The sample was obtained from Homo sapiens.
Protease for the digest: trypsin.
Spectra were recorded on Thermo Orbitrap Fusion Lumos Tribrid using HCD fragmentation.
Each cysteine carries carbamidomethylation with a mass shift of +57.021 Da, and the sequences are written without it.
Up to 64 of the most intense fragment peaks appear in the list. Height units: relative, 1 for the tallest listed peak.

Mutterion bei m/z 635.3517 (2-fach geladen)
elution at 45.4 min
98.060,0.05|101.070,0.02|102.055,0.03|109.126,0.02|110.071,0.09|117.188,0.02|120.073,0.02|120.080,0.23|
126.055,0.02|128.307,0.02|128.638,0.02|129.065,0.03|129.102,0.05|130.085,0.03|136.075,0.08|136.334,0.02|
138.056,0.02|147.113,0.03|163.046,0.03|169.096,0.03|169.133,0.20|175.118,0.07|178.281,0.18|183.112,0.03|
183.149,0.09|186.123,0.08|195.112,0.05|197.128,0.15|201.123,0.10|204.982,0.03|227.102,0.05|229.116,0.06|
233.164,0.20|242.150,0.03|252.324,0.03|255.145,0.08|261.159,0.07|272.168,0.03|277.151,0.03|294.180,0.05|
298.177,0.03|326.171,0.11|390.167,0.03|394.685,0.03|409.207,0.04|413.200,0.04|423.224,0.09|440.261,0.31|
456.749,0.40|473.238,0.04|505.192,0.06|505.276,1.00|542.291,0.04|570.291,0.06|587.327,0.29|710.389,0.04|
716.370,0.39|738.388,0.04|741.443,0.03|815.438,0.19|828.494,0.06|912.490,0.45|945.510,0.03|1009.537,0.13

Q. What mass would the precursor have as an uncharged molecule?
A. 1268.689 Da, where the mass equals 2 times (m/z − 1.00728).

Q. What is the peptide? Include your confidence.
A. LFPPVEFPAPR (0.99)

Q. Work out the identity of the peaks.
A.
175.12: y1
272.17: y2
440.26: y4
587.33: y5
716.37: y6
815.44: y7
912.49: y8
456.75: y8++
1009.54: y9
505.28: y9++
261.16: b2
255.15: y2-NH3
570.29: y10-NH3++
233.16: a2
169.10: internal PA
169.13: internal PV-CO
195.11: internal PP
197.13: internal PV
201.12: internal VE-CO
229.12: internal VE
294.18: internal PPV
326.17: internal PVE
423.22: internal PPVE
473.24: internal PVEF
102.06: immonium E
120.08: immonium F

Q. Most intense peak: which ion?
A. The peak at m/z 505.276 belongs to y9++, i.e. the last 9 residues (PPVEFPAPR), charge 2+.

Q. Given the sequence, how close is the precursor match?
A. Expected m/z 635.3531; deviation -2.3 ppm.

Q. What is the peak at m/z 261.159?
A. m/z 261.159 = b2; the first 2 residues (LF), charge 1+.